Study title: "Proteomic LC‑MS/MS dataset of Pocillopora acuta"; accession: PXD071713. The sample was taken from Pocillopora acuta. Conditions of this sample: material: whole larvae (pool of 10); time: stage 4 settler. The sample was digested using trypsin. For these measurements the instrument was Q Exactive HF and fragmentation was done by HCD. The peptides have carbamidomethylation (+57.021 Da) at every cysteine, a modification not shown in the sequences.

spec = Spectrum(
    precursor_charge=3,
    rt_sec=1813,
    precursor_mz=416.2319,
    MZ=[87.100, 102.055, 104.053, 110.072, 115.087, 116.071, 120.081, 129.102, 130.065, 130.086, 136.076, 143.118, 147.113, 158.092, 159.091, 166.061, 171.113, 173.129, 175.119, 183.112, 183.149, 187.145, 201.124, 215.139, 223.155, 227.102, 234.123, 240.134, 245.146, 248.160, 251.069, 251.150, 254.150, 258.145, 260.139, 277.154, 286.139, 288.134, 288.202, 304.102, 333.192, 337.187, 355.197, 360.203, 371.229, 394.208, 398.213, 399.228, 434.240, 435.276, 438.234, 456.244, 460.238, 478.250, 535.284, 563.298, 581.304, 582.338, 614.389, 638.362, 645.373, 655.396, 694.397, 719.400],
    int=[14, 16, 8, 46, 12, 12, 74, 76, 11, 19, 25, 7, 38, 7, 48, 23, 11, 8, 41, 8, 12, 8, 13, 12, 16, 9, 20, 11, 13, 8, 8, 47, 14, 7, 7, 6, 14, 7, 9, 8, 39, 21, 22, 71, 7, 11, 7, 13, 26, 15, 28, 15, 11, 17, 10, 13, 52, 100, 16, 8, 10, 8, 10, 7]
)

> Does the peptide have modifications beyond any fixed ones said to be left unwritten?
No, there is none to report.

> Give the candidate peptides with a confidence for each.
- EKPTPIFTWK 0.99

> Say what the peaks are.
mz,ion
129.102,y1-H2O
120.081,Imm-F
581.304,y4
159.091,Imm-W
333.192,y2
147.113,y1
438.234,b4-H2O
434.240,y3
355.197,b3
337.187,b3-H2O
130.086,y1-NH3
102.055,a1
456.244,b4
563.298,y4-H2O
240.134,b2-H2O
535.284,b5-H2O
694.397,y5
258.145,b2
277.154,b5(2+)

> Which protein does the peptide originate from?
Sushi, von Willebrand factor type A, EGF and pentraxin domain-containing protein 1 (pdam_00009547, A0A3M6UR65, Pocillopora damicornis), residues 781 to 790; it is shared, with other genes numbering 1.

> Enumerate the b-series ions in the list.
b2, b3, b4 and b5.